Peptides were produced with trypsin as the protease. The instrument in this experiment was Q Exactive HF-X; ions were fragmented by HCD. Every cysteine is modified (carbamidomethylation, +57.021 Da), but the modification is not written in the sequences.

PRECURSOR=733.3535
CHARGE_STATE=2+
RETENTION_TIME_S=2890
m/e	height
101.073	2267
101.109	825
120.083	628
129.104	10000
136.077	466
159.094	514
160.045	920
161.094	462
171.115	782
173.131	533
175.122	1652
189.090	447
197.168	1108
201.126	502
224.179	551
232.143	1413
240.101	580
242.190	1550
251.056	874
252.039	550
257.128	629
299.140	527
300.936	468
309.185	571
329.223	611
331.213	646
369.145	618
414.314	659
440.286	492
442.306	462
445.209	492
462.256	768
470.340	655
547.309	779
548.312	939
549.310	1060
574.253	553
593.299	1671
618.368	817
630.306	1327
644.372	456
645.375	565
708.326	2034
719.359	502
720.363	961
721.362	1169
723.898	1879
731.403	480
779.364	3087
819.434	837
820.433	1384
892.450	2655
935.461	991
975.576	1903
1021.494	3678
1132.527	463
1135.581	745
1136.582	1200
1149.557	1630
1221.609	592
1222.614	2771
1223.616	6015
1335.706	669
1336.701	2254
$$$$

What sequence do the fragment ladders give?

Precursor neutral mass is 1464.692 Da (m/z 733.3535, charge state 2+).

y series, reading in from the C-terminus, initial value water plus a proton (19.018):
y1 175.122: +156.104 = R
y2 232.143: +57.021 = G
y3 331.213: +99.070 = V
y4 462.256: +131.043 = M
y5 593.299: +131.043 = M
y6 708.326: +115.027 = D
y7 779.364: +71.038 = A
y8 892.450: +113.086 = L/I
y9 1021.494: +129.044 = E
y10 1149.557: +128.063 = Q
Mass difference, last y ion to MH+: 316.14 = a gap, perhaps C(+57.02) + R

Stepping through the b ions from the N-terminus, beginning from a proton (1.007):
b2 189.090: +188.083 = a gap, perhaps S + T
b4 445.209: +256.119 = a gap consistent with Q + Q
b5 574.253: +129.044 = E

The complement of y 1149.557 lies 128.06 from b 189.090: Q

These singly charged ions give only part of the sequence: [188.083 Da]QQELADMMVGR. L stands for leucine or isoleucine, which have the same mass.

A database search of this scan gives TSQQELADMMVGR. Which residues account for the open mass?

TS weighs 188.080, for the gap of 188.083.
Whole peptide: calculated 1464.670 Da, measured 1464.692.

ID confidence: 0.99
Interpreted peaks: 175.122 [y1]; 232.143 [y2]; 331.213 [y3]; 462.256 [y4]; 593.299 [y5]; 708.326 [y6]; 779.364 [y7]; 892.450 [y8]; 1021.494 [y9]; 1149.557 [y10]; 189.090 [b2]; 445.209 [b4]; 574.253 [b5]; 1132.527 [y10-NH3]; 630.306 [y11-H2O++]; 299.140 [b3-H2O]; 161.094 [a2]; 101.073 [imm Q]